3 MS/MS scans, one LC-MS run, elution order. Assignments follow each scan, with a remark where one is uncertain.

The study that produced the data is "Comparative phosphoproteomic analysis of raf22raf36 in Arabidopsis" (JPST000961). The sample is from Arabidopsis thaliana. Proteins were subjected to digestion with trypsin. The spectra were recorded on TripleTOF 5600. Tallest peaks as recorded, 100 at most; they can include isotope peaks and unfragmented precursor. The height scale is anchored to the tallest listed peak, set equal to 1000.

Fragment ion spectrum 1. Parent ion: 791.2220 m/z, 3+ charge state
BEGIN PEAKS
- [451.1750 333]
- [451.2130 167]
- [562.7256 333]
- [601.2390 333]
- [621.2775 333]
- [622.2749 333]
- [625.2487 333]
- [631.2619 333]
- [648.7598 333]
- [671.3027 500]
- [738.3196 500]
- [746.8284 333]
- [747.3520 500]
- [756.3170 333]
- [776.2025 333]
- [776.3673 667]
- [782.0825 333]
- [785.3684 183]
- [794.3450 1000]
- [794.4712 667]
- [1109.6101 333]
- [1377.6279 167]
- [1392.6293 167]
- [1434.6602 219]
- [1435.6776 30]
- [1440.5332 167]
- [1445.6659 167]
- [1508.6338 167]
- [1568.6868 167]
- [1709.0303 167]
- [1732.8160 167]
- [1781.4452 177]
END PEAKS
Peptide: no reliable match

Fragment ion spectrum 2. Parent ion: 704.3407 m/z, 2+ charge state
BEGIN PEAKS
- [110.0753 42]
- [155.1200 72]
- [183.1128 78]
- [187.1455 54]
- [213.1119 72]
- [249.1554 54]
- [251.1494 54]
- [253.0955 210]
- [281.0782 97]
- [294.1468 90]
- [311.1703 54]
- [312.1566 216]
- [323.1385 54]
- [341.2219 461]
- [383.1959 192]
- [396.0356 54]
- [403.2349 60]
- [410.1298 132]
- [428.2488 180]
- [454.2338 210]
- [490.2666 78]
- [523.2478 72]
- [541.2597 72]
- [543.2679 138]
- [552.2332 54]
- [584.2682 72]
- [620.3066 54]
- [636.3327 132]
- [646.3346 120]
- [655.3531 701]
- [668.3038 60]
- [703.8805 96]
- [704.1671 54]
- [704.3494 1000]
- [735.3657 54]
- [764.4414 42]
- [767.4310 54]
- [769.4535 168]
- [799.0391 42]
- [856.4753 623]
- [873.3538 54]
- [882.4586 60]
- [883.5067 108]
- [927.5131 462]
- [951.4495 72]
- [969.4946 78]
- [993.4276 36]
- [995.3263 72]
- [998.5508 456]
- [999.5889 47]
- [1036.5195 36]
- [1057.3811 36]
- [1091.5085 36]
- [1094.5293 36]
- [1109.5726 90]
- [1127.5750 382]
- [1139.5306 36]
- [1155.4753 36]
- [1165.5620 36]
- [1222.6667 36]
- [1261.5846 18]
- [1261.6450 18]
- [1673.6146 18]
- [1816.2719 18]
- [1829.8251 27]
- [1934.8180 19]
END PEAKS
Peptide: no confident match

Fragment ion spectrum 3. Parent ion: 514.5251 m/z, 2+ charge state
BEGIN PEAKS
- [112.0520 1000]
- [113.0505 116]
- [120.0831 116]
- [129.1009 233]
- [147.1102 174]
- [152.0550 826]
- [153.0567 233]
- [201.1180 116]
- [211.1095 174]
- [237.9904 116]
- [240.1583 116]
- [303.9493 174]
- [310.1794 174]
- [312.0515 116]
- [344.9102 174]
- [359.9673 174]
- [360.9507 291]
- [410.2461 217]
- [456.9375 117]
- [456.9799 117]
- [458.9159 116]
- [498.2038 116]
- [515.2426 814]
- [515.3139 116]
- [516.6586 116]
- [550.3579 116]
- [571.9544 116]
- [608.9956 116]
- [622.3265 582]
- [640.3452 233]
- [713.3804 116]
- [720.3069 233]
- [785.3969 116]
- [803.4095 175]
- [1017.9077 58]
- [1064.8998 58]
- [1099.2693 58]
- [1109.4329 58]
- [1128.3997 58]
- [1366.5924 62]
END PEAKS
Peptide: not identified